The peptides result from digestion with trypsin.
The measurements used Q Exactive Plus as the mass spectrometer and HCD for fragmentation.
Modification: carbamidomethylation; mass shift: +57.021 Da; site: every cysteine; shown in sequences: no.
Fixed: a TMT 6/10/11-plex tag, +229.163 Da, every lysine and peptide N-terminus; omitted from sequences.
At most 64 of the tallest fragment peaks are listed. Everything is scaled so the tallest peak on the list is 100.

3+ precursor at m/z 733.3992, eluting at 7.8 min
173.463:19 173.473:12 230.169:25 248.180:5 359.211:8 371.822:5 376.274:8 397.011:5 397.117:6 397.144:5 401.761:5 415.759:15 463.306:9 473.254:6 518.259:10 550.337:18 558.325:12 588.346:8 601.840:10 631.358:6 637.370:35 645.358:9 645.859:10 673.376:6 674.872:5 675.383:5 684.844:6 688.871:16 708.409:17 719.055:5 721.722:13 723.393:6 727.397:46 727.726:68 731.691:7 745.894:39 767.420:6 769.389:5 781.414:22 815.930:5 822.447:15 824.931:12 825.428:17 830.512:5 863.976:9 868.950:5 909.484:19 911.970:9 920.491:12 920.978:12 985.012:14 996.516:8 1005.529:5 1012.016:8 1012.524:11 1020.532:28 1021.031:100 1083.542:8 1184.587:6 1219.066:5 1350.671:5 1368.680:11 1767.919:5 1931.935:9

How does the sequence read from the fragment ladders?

Precursor m/z = 733.3992, charge = 3+, neutral mass = 2197.176 Da.

Start at 19.018 (water plus a proton) and follow the y series from the C-terminus:
y1 376.274: +357.256 = K(+229.16)
y2 463.306: +87.032 = S
y3 550.337: +87.031 = S
y4 637.370: +87.033 = S
y5 708.409: +71.039 = A
y6 822.447: +114.038 = N
y7 909.484: +87.037 = S
y8 996.516: +87.032 = S
y9 1083.542: +87.026 = S
y10 1184.587: +101.045 = T
y12 1368.680: +184.093 = a mass that would fit P + S
Beyond the last y ion, up to the whole peptide (MH+): 829.50 = a gap, left open

From the N-terminus, the b series, with one proton (1.007) as its origin:
b1 359.211: +358.204 = E with the terminal +229.16
b2 473.254: +114.043 = N
b3 830.512: +357.258 = K(+229.16)

Sequence with mass gaps: ENK[gap 184.093]TSSSNASSSK.

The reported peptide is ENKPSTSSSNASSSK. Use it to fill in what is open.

184.093 = PS (calculated 184.085)
Total: 2197.179 Da calculated, 2197.176 Da from the precursor.

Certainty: high
Annotation: 230.17 cleaved tag; 359.21 b1; 376.27 y1; 415.76 b3(2+); 463.31 y2; 473.25 b2; 550.34 y3; 558.33 b6(2+); 601.84 b7(2+); 637.37 y4; 645.36 b8(2+); 645.86 b8(2+) 13C; 684.84 y12(2+); 688.87 b9(2+); 708.41 y5; 727.40 parent-H2O(3+); 727.73 parent-NH3(3+); 745.89 b10(2+); 781.41 b11(2+); 815.93 b12-H2O(2+); 822.45 y6; 824.93 b12(2+); 825.43 b12(2+) 13C; 830.51 b3; 909.48 y7; 911.97 b14(2+); 920.49 y14(2+); 996.52 y8; 1083.54 y9; 1184.59 y10; 1350.67 y12-H2O; 1368.68 y12